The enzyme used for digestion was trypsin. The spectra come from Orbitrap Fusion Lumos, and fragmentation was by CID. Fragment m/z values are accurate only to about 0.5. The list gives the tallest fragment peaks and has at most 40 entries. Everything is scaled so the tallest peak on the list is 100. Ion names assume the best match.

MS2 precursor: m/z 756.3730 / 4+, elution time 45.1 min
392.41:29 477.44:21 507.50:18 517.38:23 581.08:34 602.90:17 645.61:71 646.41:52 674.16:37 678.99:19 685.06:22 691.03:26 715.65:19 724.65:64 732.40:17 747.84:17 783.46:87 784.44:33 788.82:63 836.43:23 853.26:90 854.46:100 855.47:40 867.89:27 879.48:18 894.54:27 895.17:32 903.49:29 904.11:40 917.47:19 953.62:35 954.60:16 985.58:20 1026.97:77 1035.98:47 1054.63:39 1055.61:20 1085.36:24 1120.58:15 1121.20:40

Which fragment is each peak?
392.41: y6++, 477.44: y8++ or y12-H2O+++, 507.50: b8++, 517.38: y4+, 581.08: b9++, 645.61: b10++, 646.41: y5+, 674.16: b11++, 715.65: b12-H2O++ or y12-H2O++, 724.65: b12++ or y12++, 732.40: y19+++, 783.46: y6+, 784.44: y6+ iso1, 788.82: b13++ or y13++, 836.43: y7-H2O+ or b21+++, 853.26: b14++, 854.46: y7+, 855.47: y7+ iso1, 867.89: y15++, 894.54: b15-H2O++, 903.49: b15++, 917.47: b23+++, 953.62: y8+, 954.60: y8+ iso1, 1035.98: b17++, 1054.63: y9+, 1055.61: y9+ iso1, 1085.36: b18++, 1120.58: b19++

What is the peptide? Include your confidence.
(+229.16)-RAPSTSPSFEGTQETYTVAHEENVR
Assignment confidence: almost certain, 99%

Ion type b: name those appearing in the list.
b8, b9, b10, b11, b14, b15, b17, b18, b19 and b23.